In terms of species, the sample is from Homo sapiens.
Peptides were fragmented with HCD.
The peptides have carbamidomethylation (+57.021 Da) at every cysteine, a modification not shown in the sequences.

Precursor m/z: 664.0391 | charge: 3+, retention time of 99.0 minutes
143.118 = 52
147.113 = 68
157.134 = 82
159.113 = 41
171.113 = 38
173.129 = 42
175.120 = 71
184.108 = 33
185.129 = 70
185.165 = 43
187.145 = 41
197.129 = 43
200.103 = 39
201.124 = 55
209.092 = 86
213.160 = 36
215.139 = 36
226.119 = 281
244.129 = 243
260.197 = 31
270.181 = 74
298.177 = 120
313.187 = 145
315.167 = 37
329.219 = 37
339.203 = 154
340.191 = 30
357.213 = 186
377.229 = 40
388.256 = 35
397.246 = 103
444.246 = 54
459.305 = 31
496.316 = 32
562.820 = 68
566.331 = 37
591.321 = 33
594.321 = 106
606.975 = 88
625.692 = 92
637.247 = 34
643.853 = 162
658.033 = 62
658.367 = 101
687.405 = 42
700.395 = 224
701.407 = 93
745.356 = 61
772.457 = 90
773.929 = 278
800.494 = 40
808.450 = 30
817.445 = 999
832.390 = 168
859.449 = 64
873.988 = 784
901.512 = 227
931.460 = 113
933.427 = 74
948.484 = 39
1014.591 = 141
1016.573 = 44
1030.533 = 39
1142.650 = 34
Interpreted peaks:
143.118: AV-CO internal
171.113: AV internal
173.129: LS-CO internal
175.120: y1+
185.165: LV-CO internal
201.124: LS internal
213.160: LV internal
226.119: b2-H2O+
244.129: b2+
329.219: a3+
339.203: b3-H2O+
340.191: b3-NH3+
357.213: b3+
444.246: b4+
566.331: b10++
591.321: b5+
594.321: y11++
625.692: y17+++
643.853: y12++
658.033: precursor-H2O+++
658.367: precursor-NH3+++
700.395: y13++
773.929: y14++
808.450: y15-H2O++
817.445: y15++
859.449: y8+
873.988: y16++
Interpretation: DKLSFLVTARPTAVNMAR [90%]
Elemental formula: C87H148N26O25S
Monoisotopic mass: 1989.0830 Da
Precursor error: +6.3 ppm
Matched intensity: 62%
Protein: Methylthioribose-1-phosphate isomerase (MRI1, Q9BV20)
Organism: Homo sapiens
Observed mass: 1989.095 Da
Residues the ladder does not order: T8-R10, P11-A17